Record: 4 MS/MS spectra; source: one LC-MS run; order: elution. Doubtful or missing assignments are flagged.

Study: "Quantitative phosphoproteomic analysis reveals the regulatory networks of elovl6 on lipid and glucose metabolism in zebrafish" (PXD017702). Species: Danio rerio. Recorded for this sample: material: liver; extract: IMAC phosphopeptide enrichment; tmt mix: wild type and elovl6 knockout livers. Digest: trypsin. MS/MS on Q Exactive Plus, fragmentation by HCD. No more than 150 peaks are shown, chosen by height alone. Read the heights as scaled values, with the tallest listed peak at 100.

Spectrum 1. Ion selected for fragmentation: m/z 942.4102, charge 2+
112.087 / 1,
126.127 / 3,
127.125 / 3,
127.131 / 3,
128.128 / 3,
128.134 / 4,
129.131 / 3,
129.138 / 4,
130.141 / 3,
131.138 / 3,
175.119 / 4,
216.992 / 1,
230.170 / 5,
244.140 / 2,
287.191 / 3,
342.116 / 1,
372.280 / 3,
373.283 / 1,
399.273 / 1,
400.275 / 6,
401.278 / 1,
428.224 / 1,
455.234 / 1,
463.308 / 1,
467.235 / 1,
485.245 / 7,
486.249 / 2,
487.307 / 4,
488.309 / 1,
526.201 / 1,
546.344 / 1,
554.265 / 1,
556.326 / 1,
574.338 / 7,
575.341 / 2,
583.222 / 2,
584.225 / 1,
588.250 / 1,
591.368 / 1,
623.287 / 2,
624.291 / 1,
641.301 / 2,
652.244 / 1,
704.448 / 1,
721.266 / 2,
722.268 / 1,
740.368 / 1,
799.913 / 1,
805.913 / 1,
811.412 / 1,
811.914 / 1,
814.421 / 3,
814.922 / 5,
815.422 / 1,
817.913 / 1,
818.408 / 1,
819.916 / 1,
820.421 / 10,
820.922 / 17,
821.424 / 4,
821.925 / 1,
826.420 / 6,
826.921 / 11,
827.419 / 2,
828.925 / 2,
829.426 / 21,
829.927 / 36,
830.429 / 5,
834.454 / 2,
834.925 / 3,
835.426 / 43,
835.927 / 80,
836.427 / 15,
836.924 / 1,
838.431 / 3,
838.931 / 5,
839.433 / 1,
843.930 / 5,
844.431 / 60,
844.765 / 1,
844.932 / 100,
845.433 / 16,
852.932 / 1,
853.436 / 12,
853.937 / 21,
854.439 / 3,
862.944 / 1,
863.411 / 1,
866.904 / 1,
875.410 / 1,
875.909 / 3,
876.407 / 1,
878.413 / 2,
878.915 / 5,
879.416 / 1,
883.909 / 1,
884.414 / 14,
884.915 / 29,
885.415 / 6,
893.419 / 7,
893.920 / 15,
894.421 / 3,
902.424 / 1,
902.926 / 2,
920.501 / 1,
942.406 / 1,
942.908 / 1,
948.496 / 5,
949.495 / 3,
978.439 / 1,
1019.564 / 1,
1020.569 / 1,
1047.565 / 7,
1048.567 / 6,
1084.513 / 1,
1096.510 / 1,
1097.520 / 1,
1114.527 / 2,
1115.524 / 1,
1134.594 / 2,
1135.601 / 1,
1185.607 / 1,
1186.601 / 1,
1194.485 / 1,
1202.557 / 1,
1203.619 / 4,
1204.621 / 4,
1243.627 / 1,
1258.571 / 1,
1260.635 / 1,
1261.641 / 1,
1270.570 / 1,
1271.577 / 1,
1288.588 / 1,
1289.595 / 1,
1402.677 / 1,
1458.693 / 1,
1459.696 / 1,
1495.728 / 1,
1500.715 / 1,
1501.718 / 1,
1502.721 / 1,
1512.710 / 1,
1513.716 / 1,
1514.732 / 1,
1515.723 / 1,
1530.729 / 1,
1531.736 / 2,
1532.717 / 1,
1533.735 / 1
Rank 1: (tmt)-GISSPYNVSS(ph)GPSS(ph)R
Match probability: 75%
Alternatives: (tmt)-GISSPYNVSS(ph)GPS(ph)SR 15%
Assignments, taking the likeliest candidate: 574.34 -> b4, 893.42 -> prec-H3PO4++, 1047.57 -> b8, 485.25 -> y5-H3PO4, 400.28 -> b2, 1048.57 -> b8 M+1, 948.50 -> b7, 230.17 -> whole tag, 487.31 -> b3, 175.12 -> y1, 1203.62 -> b10-H3PO4, 1204.62 -> b10-H3PO4 M+1, 129.14 -> reporter ion, 128.13 -> reporter ion, 287.19 -> b1, 130.14 -> reporter ion, 372.28 -> a2, 131.14 -> reporter ion, 129.13 -> reporter ion, 126.13 -> reporter ion, 128.13 -> reporter ion, 127.13 -> reporter ion, 949.50 -> b7 M+1, 127.13 -> reporter ion, 583.22 -> y5, 575.34 -> b4 M+1, 1134.59 -> b9, 834.45 -> b6, 486.25 -> y5-H3PO4 M+1, 244.14 -> y2-H3PO4, 546.34 -> a4, 428.22 -> y4-H3PO4, 556.33 -> b4-H2O, 1135.60 -> b9 M+1, 942.91 -> prec++ M+1, 1019.56 -> a8, 1260.64 -> b11-H3PO4, 942.41 -> prec++, 401.28 -> b2 M+1, 526.20 -> y4, 652.24 -> y6-H3PO4, 488.31 -> b3 M+1, 342.12 -> y2, 1020.57 -> a8 M+1, 584.23 -> y5 M+1, 920.50 -> a7, 373.28 -> a2 M+1, 1261.64 -> b11-H3PO4 M+1, 112.09 -> immonium R-NH3

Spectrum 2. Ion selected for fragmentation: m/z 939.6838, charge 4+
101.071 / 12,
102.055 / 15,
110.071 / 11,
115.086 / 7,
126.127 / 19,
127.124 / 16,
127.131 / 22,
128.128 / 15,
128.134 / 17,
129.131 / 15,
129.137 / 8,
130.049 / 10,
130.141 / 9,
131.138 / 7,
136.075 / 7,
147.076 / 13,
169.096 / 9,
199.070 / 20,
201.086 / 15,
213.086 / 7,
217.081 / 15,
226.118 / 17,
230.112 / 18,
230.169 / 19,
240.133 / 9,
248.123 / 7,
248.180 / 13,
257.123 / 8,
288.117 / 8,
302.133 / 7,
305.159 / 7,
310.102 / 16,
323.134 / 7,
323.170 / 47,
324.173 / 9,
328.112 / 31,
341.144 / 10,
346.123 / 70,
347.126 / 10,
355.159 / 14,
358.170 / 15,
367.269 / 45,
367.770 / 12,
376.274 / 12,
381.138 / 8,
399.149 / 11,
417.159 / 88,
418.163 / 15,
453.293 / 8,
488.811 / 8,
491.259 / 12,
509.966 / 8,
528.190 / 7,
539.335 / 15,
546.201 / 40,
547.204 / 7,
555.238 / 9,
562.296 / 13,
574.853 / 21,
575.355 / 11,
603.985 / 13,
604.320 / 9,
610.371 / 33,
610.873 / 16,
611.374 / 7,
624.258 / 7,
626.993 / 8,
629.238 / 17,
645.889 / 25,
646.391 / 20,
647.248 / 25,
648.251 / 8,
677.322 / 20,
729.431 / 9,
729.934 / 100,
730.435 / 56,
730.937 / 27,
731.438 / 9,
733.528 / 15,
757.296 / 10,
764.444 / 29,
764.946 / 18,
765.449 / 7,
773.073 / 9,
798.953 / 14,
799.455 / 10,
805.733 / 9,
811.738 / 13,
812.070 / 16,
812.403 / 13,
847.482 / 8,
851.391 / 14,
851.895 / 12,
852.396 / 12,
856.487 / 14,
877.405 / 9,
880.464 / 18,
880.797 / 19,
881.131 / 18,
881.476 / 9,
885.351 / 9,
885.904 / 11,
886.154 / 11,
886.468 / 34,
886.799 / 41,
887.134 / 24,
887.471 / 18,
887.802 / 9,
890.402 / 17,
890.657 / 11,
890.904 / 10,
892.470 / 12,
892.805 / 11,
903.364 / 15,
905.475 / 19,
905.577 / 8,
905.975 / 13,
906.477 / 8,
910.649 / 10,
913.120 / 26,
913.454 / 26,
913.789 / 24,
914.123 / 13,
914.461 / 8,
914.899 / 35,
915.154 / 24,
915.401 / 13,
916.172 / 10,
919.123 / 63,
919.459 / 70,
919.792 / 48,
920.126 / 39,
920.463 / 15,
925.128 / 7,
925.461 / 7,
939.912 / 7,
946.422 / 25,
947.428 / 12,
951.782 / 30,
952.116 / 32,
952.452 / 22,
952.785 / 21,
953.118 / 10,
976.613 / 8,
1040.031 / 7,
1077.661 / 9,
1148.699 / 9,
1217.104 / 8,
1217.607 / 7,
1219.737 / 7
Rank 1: (ac)-SSEAETQQPPQPAADAES(ph)PSS(ph)PAAAATAGDK(tmt)K(tmt)
Match probability: 98%
Alternatives: -
Assignments: 729.93 -> y11++, 417.16 -> b4, 346.12 -> b3, 730.44 -> y11++ M+1, 323.17 -> internal QPP, 367.27 -> y2++, 546.20 -> b5, 610.37 -> y8++, 952.12 -> y24+++ M+1, 328.11 -> b3-H2O, 951.78 -> y24+++, 764.44 -> y12-H3PO4++, 730.94 -> y11++ M+2, 647.25 -> b6, 645.89 -> y9++, 127.13 -> reporter ion, 952.45 -> y24+++ M+2, 952.79 -> y24+++ M+3, 574.85 -> y7++, 199.07 -> b2-H2O, 646.39 -> y9++ M+1, 126.13 -> reporter ion, 905.48 -> y14++, 230.17 -> whole tag, 230.11 -> internal TQ, 764.95 -> y12-H3PO4++ M+1, 629.24 -> b6-H2O, 128.13 -> reporter ion, 226.12 -> internal QP, 127.12 -> reporter ion, 610.87 -> y8++ M+1, 102.06 -> a1, 217.08 -> b2, 358.17 -> internal TQQ, 201.09 -> internal EA, 418.16 -> b4 M+1, 539.34 -> y6++, 903.36 -> b8, 129.13 -> reporter ion, 733.53 -> y2, 128.13 -> reporter ion, 856.49 -> y14-H3PO4++, 355.16 -> internal PAAD, 562.30 -> internal PPQPAA, 603.99 -> y14+++, 905.98 -> y14++ M+1, 376.27 -> y1, 367.77 -> y2++ M+1, 101.07 -> immonium Q, 491.26 -> internal PPQPA, 399.15 -> b4-H2O, 575.36 -> y7++ M+1, 347.13 -> b3 M+1, 757.30 -> b7-H2O, 731.44 -> y11++ M+3, 130.14 -> reporter ion, 1148.70 -> y7, 324.17 -> internal QPP M+1, 1077.66 -> y6, 240.13 -> internal PAA, 555.24 -> internal PAADAE, 885.35 -> b8-H2O, 169.10 -> internal PA, 604.32 -> y14+++ M+1, 257.12 -> internal QQ, 976.61 -> y5, 488.81 -> y5++, 648.25 -> b6 M+1, 288.12 -> internal SEA, 906.48 -> y14++ M+2, 1217.10 -> y21-H3PO4++, 129.14 -> reporter ion, 453.29 -> y4++, 905.58 -> y4, 528.19 -> b5-H2O, 1217.61 -> y21-H3PO4++ M+1, 765.45 -> y12-H3PO4++ M+2, 547.20 -> b5 M+1, 302.13 -> internal AET, 1219.74 -> y8, 1040.03 -> y17-H3PO4++, 131.14 -> reporter ion, 611.37 -> y8++ M+2

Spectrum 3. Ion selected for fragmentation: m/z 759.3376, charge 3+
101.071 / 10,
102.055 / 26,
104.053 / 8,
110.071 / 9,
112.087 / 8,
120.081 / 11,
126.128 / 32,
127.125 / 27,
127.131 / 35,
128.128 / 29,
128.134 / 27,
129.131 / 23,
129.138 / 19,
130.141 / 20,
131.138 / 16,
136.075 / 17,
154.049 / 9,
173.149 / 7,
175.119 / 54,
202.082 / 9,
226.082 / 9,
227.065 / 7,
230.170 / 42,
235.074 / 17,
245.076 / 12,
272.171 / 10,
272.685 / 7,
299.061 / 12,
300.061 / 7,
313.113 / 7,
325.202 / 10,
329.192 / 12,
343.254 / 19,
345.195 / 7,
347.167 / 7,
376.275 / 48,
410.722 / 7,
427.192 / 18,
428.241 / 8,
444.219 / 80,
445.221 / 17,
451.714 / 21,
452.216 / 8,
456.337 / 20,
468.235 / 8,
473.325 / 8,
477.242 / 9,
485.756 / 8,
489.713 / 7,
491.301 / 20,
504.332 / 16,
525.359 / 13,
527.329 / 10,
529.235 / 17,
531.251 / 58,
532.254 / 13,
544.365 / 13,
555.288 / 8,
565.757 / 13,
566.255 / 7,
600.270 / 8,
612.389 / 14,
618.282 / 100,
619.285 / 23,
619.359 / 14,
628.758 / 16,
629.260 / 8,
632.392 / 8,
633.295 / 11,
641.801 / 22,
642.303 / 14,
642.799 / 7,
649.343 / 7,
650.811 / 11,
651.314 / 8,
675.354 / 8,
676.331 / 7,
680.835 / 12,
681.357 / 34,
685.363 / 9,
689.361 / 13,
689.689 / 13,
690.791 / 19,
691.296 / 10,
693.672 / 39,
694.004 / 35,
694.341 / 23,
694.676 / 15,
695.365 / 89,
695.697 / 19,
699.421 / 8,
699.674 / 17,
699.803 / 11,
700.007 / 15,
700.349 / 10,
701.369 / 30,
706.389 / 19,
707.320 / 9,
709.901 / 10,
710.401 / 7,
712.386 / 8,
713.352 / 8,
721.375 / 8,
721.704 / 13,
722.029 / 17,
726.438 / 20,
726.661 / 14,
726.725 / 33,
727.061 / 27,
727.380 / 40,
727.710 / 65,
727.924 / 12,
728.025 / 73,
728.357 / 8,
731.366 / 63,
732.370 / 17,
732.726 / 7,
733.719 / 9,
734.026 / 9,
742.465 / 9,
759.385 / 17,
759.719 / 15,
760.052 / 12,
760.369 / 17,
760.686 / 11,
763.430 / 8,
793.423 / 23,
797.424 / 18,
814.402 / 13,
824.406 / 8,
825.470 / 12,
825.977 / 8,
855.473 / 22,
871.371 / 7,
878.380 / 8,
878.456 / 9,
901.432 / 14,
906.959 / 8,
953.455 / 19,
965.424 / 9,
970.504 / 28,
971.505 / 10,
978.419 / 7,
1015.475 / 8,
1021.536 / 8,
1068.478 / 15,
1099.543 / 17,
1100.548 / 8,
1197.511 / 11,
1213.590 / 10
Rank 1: (tmt)-LLS(ph)SNEDENSM(ox)LSSPGDR
Match probability: 80%
Alternatives: (tmt)-LLSS(ph)NEDENSM(ox)LSSPGDR 15%
Assignments, taking the likeliest candidate: 618.28 -> y6, 444.22 -> y4, 731.37 -> y7, 531.25 -> y5, 175.12 -> y1, 230.17 -> whole tag, 127.13 -> reporter ion, 126.13 -> reporter ion, 128.13 -> reporter ion, 970.50 -> b7-H3PO4, 128.13 -> reporter ion, 127.13 -> reporter ion, 102.06 -> immonium E, 619.29 -> y6 M+1, 129.13 -> reporter ion, 855.47 -> b6-H3PO4, 456.34 -> b2, 726.44 -> b5-H3PO4, 130.14 -> reporter ion, 343.25 -> b1, 129.14 -> reporter ion, 953.46 -> b6, 427.19 -> y4-NH3, 732.37 -> y7 M+1, 445.22 -> y4 M+1, 1099.54 -> b8-H3PO4, 131.14 -> reporter ion, 1068.48 -> b7, 612.39 -> b4-H3PO4, 901.43 -> y9-CH4SO, 532.25 -> y5 M+1, 525.36 -> b3-H3PO4, 814.40 -> y8-CH4SO, 1197.51 -> b8, 1213.59 -> b9-H3PO4, 971.51 -> b7-H3PO4 M+1, 965.42 -> y9, 104.05 -> immonium M, 1015.48 -> y10-CH4SO, 600.27 -> y6-H2O, 713.35 -> y7-H2O, 824.41 -> b5, 1100.55 -> b8-H3PO4 M+1, 112.09 -> immonium R-NH3, 347.17 -> y3

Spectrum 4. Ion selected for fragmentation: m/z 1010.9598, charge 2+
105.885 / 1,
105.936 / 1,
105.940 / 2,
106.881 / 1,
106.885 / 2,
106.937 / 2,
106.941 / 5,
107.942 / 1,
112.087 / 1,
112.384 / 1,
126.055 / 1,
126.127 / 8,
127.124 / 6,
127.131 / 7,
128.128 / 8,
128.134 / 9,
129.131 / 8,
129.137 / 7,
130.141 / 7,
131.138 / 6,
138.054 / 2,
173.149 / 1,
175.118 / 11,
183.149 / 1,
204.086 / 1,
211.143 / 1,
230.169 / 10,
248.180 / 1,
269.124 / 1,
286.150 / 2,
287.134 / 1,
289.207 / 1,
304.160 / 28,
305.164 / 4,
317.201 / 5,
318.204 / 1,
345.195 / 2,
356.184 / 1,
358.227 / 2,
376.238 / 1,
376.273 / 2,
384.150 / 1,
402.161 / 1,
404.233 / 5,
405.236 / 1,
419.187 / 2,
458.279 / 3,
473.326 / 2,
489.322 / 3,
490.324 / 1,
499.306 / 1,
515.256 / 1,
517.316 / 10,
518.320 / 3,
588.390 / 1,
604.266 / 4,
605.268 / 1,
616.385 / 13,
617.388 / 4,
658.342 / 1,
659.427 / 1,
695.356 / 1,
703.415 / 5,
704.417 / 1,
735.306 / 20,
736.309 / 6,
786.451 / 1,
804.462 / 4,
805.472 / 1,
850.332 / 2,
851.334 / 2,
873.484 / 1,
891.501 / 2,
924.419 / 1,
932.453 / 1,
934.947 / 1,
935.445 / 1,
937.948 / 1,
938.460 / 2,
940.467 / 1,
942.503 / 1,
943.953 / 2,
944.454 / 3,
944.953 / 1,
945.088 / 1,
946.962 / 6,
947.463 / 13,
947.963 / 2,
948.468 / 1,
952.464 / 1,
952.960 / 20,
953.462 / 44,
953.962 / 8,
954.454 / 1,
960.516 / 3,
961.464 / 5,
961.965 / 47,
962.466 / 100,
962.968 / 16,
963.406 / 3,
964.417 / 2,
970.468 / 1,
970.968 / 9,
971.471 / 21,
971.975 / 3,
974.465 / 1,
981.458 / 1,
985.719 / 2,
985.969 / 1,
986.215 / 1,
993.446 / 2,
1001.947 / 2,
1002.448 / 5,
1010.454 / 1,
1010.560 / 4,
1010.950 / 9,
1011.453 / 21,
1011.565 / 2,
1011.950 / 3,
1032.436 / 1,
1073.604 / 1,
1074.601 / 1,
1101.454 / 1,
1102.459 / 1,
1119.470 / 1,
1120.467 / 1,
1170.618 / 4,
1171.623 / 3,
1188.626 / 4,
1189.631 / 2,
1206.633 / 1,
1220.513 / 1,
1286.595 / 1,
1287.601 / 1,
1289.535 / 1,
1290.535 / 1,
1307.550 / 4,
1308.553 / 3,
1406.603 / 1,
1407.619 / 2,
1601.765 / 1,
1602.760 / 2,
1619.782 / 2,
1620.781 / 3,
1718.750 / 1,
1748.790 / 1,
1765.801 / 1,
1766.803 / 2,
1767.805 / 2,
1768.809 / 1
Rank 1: (tmt)-SSLVSTSS(ph)LDMGQDER
Match probability: 90%
Alternatives: (tmt)-SSLVSTS(ph)SLDMGQDER 10%
Assignments, taking the likeliest candidate: 962.47 -> prec-H3PO4++ M+1, 961.97 -> prec-H3PO4++, 304.16 -> y2, 735.31 -> y6, 962.97 -> prec-H3PO4++ M+2, 616.39 -> b4, 175.12 -> y1, 230.17 -> whole tag, 517.32 -> b3, 128.13 -> reporter ion, 1010.95 -> prec++, 126.13 -> reporter ion, 128.13 -> reporter ion, 129.13 -> reporter ion, 127.13 -> reporter ion, 130.14 -> reporter ion, 129.14 -> reporter ion, 736.31 -> y6 M+1, 131.14 -> reporter ion, 127.12 -> reporter ion, 404.23 -> b2, 317.20 -> b1, 1002.45 -> prec-NH3++, 703.42 -> b5, 1188.63 -> b10-H3PO4, 305.16 -> y2 M+1, 1307.55 -> y12-H3PO4, 617.39 -> b4 M+1, 804.46 -> b6, 604.27 -> y5, 1308.55 -> y12-H3PO4 M+1, 518.32 -> b3 M+1, 960.52 -> b8-H3PO4, 489.32 -> a3, 1620.78 -> b14-H3PO4 M+1, 1189.63 -> b10-H3PO4 M+1, 1001.95 -> prec-H2O++, 850.33 -> y7, 851.33 -> y7 M+1, 891.50 -> b7, 419.19 -> y3, 1619.78 -> b14-H3PO4, 286.15 -> y2-H2O, 1286.60 -> b10, 1119.47 -> y10-H3PO4, 786.45 -> b6-H2O, 289.21 -> a1, 805.47 -> b6 M+1, 588.39 -> a4, 1073.60 -> b9-H3PO4, 376.24 -> a2, 1220.51 -> y11-H3PO4, 318.20 -> b1 M+1, 704.42 -> b5 M+1, 112.09 -> immonium R-NH3, 287.13 -> y2-NH3, 490.32 -> a3 M+1, 1120.47 -> y10-H3PO4 M+1, 402.16 -> y3-NH3, 605.27 -> y5 M+1, 1032.44 -> y9-H3PO4, 1287.60 -> b10 M+1, 873.48 -> b7-H2O, 499.31 -> b3-H2O, 1074.60 -> b9-H3PO4 M+1, 405.24 -> b2 M+1